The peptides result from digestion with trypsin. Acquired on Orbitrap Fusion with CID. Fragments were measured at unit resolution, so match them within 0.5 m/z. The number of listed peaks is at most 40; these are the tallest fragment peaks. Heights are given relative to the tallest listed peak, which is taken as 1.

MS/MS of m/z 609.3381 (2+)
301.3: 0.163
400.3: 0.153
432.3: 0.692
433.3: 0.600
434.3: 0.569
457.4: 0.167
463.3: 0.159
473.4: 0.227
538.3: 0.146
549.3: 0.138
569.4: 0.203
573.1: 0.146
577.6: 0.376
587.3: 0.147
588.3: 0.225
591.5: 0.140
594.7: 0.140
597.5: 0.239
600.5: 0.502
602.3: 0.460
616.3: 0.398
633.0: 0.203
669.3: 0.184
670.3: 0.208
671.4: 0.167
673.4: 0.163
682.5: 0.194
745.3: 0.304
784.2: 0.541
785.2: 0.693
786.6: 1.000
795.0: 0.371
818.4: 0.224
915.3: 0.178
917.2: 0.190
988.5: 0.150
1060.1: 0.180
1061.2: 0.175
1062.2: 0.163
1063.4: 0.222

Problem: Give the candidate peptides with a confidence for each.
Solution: {"[TMT6plex]-AVTDEVAAGR": "near certain"}

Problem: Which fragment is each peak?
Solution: b1 = 301.3, b2 = 400.3, a3 or y5 = 473.4, a4 = 588.3, parent-18^2 = 600.5, y6 = 602.3, b4 = 616.3, b5 = 745.3, y8 = 818.4

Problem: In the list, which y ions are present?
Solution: y6 and y8.

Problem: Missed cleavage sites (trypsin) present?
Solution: Count: 0.